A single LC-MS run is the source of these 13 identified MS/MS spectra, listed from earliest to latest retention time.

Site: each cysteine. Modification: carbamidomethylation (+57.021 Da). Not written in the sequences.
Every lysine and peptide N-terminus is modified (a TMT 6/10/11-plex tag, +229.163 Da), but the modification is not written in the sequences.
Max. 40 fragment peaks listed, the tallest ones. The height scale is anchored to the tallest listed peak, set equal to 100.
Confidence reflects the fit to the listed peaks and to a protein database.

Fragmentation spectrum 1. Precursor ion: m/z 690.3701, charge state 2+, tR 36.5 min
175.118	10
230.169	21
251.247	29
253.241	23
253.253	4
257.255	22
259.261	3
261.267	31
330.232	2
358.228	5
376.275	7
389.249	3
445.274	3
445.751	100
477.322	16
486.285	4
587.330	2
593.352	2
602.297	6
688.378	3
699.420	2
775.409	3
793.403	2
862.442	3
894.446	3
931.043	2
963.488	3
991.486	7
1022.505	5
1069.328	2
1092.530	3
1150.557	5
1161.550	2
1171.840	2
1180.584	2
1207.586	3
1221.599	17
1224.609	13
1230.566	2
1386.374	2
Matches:
#1 QQTTSSETLR (probable, 90%)
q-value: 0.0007
Protein: FHA domain-containing protein (MGAL_10B009428, A0A8B6FS94)
Position in protein: 234-243
Peak identities: y1 175.118, intact tag 230.169, a1 330.232, b1 358.228, y3 389.249, b2 486.285, b3 587.330, b4 688.378, b5 775.409, y7 793.403, b6 862.442, y8 894.446, a7 963.488, b7 991.486, y9 1022.505, b8 1092.530

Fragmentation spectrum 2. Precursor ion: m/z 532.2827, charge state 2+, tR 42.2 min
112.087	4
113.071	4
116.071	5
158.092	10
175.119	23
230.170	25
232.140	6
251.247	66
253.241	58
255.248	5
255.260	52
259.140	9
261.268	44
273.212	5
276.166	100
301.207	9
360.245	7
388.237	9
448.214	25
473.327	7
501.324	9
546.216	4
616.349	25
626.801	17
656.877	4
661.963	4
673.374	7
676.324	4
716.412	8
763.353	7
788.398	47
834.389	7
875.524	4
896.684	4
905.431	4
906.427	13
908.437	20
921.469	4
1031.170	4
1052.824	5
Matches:
#1 ASIDGDTR (secure, 99%)
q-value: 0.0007
Protein: Uncharacterized protein (MGAL_10B055727, A0A8B6DMB9)
Position in protein: 52-59
Peak identities: immonium R-NH3 112.087, y1-NH3 158.092, y1 175.119, intact tag 230.170, y2-NH3 259.140, a1 273.212, y2 276.166, b1 301.207, a2 360.245, b2 388.237, y4 448.214, a3 473.327, b3 501.324, y5-NH3 546.216, b4 616.349, b5 673.374, y6 676.324, y7 763.353, b6 788.398

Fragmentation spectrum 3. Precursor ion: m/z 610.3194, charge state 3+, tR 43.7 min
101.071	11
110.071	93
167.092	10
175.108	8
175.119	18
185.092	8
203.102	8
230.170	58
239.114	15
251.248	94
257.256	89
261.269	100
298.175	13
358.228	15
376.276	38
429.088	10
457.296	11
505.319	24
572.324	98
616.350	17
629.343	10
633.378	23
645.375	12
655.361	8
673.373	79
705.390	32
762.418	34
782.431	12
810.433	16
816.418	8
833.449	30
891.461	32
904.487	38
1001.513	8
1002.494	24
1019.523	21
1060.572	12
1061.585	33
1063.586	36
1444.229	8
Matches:
#1 QVDTHQEEQEK (secure, 99%)
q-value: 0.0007
Protein: Ubiquitin-like-conjugating enzyme ATG3 (MGAL_10B008889, A0A8B6HFH4)
Position in protein: 87-97
Peak identities: immonium Q 101.071, immonium H 110.071, intact tag 230.170, internal TH 239.114, b1 358.228, y1 376.276, b2 457.296, y2 505.319, b3 572.324, y3-NH3 616.350, y3 633.378, a4 645.375, b4-H2O 655.361, b4 673.373, y4 762.418, a5 782.431, b5 810.433, y5 891.461, y6-H2O 1001.513, y6-NH3 1002.494, y6 1019.523

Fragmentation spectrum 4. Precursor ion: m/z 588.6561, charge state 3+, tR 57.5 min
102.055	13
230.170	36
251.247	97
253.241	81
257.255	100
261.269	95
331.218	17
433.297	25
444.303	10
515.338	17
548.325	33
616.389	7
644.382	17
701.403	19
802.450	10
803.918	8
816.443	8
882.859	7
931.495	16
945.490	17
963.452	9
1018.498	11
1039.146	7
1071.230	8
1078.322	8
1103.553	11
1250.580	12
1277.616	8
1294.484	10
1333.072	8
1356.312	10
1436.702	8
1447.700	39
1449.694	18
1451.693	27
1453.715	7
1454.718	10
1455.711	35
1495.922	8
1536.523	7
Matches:
#1 TLAEGTEERDGK (secure, 99%)
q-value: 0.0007
Protein: Peptidyl-prolyl cis-trans isomerase (MGAL_10B022338, A0A8B6C6Z2)
Position in protein: 61-72
Peak identities: immonium E 102.055, intact tag 230.170, b1 331.218, y2 433.297, b2 444.303, b3 515.338, y3 548.325, a4 616.389, b4 644.382, b5 701.403, b6 802.450, y5-NH3 816.443, b7 931.495, y6-NH3 945.490, y8-NH3 1103.553

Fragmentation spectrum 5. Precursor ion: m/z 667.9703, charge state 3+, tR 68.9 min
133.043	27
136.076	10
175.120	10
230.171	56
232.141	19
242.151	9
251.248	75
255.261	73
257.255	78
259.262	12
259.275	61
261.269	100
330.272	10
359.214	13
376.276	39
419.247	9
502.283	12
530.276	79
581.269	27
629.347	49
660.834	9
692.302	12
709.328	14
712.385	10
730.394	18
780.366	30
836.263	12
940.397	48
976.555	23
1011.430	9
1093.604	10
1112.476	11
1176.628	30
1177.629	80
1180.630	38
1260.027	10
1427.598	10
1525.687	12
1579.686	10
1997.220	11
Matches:
#1 DGQVTCTACAQGYEGR (secure, 99%)
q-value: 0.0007
Protein: Heparan sulfate proteoglycan 2 (Perlecan) (MGAL_10B082162, A0A8B6H9R0)
Position in protein: 1491-1506
Peak identities: immonium C(cam) 133.043, immonium Y 136.076, y1 175.120, intact tag 230.171, y2 232.141, a3 502.283, b3 530.276, y5 581.269, b4 629.347, y6-NH3 692.302, y6 709.328, b5-H2O 712.385, b5 730.394, y7 780.366, y8 940.397, y9 1011.430, y10 1112.476

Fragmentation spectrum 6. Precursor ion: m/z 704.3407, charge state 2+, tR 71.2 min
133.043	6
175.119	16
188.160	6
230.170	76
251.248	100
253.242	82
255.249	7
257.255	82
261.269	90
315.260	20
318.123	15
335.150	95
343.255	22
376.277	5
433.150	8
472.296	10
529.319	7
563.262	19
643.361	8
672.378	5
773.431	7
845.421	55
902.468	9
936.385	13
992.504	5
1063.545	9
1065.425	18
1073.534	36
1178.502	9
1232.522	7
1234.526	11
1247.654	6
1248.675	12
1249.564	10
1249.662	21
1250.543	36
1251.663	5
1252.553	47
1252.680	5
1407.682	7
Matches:
#1 LEGNSDIDCR (secure, 99%)
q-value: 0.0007
Protein: Uncharacterized protein (MGAL_10B039392, A0A8B6ENM9)
Position in protein: 528-537
Peak identities: immonium C(cam) 133.043, y1 175.119, intact tag 230.170, a1 315.260, y2-NH3 318.123, y2 335.150, b1 343.255, y3-NH3 433.150, b2 472.296, b3 529.319, y4 563.262, b4 643.361, b6 845.421, y8 936.385, y9 1065.425, b8 1073.534, precursor 1407.682

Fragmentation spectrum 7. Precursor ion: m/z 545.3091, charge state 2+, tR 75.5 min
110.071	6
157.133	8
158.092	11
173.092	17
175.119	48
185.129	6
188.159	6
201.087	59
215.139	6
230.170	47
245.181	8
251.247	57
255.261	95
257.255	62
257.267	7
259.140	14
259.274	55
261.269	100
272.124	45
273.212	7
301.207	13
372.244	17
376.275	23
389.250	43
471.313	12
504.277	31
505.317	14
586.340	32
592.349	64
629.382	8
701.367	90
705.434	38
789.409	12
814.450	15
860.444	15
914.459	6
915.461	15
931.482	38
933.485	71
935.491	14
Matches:
#1 AAVDDLTR (secure, 99%)
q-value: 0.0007
Peak identities: y1-NH3 158.092, y1 175.119, intact tag 230.170, y2-NH3 259.140, a1 273.212, b1 301.207, b2 372.244, y3 389.250, b3 471.313, y4 504.277, b4 586.340, b5 701.367, y7 789.409, b6 814.450

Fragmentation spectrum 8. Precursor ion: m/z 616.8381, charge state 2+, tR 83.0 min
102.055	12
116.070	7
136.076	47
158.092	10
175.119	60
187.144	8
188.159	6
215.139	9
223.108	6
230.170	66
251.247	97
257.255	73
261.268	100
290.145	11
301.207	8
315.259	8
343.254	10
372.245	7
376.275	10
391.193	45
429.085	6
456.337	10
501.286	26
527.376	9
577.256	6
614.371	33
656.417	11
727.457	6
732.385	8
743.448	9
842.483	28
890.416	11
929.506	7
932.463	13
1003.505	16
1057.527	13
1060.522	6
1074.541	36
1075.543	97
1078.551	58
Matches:
#1 AAEIIDSER (secure, 99%)
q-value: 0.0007
Peak identities: immonium E 102.055, y1-NH3 158.092, y1 175.119, intact tag 230.170, b1 301.207, b2 372.245, y3 391.193, b3 501.286, b4 614.371, b5 727.457, y6 732.385, b6 842.483, b7 929.506, y8 932.463

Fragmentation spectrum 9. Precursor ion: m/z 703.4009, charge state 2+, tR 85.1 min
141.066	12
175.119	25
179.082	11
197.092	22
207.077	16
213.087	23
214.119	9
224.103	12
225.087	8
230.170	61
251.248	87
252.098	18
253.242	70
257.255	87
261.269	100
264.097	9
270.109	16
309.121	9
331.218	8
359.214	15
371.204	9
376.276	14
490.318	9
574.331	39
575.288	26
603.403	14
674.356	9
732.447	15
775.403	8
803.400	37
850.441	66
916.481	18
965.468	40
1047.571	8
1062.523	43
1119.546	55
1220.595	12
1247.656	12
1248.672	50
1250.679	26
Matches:
#1 ESEVELNK (secure, 99%)
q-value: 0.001
Protein: Structural maintenance of chromosomes protein (MGAL_10B028162, A0A8B6FDQ4)
Position in protein: 288-295
Peak identities: intact tag 230.170, a1 331.218, b1 359.214, y1 376.276, y2 490.318, b3 575.288, y3 603.403, b4 674.356, y4 732.447, a5 775.403, b5 803.400, b6 916.481

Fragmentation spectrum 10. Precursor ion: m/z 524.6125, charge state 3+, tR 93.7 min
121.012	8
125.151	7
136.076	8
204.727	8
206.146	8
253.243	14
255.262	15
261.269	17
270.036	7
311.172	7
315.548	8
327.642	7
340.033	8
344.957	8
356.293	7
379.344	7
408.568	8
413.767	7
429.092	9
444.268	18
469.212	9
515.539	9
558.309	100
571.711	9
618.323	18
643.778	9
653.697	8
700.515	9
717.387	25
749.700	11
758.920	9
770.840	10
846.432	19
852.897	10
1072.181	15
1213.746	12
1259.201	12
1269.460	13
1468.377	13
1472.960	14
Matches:
#1 DVNPAEVEQVSR (probable, 90%)
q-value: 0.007
Protein: Dynein intermediate chain 2, axonemal (MGAL_10B003073, A0A8B6HJV7)
Position in protein: 84-95
Peak identities: internal VNP 311.172, b2 444.268, b3 558.309, y5 618.323, y6 717.387, y7 846.432

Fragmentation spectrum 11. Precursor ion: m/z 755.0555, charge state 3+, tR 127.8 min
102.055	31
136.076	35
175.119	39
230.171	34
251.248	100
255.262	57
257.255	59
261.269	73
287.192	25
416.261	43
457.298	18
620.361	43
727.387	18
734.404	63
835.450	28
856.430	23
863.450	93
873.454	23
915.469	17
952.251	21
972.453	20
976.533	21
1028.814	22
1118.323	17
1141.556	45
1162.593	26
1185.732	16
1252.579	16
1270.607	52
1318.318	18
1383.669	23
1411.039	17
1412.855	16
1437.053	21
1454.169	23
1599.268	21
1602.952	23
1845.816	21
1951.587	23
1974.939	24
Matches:
#1 GIGYNELEGLDEGRDQIR (secure, 99%)
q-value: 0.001
Protein: Cytosol aminopeptidase (MGAL_10B092340A, A0A8B6DRY9)
Position in protein: 120-137
Peak identities: immonium E 102.055, immonium Y 136.076, y1 175.119, intact tag 230.171, b1 287.192, y3 416.261, b3 457.298, b4 620.361, y6-NH3 727.387, b5 734.404, a6 835.450, y7-NH3 856.430, b6 863.450, y7 873.454, b7 976.533, y10-NH3 1141.556, b9 1162.593, y11-NH3 1270.607

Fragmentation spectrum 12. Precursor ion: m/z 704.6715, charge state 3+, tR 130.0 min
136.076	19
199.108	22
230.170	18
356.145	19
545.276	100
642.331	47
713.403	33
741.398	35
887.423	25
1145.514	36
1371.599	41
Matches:
#1 AEDPVPEEEYEFSSVR (probable, 90%)
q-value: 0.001
Protein: PDZ domain-containing protein (MGAL_10B022842, A0A8B6DX56)
Position in protein: 306-321
Peak identities: immonium Y 136.076, intact tag 230.170, internal PEE 356.145, b3 545.276, b4 642.331, a5 713.403, b5 741.398, y7 887.423, y9 1145.514, y11 1371.599

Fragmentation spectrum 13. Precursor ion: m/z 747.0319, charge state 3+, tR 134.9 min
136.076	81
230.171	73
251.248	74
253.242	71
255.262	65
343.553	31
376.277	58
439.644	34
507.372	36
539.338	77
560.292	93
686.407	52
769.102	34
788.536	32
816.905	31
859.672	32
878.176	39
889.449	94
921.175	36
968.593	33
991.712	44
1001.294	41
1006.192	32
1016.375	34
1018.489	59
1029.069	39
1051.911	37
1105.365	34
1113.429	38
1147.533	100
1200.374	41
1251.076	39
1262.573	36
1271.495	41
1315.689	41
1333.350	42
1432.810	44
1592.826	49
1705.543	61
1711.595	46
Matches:
#1 QSDITDEEYNEFYK (secure, 99%)
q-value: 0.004
Protein: Heat shock protein 90kDa beta (MGAL_10B072105, A0A8B6BR27)
Position in protein: 357-370
Peak identities: immonium Y 136.076, intact tag 230.171, y1 376.277, y2 539.338, b3 560.292, y3 686.407, b6 889.449, b7 1018.489, b8 1147.533

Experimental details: The sample under study is from Mytilus galloprovincialis. Sample details: run type: fraction series; material: gills; mixed conditions: control, solvent control (acetone) and TDCPP 10 µg/L at 7 and 28 days; extract: high pH reversed-phase peptide fraction; fraction: fraction 1. Digestion protease: trypsin. MS instrument: LTQ Orbitrap Elite.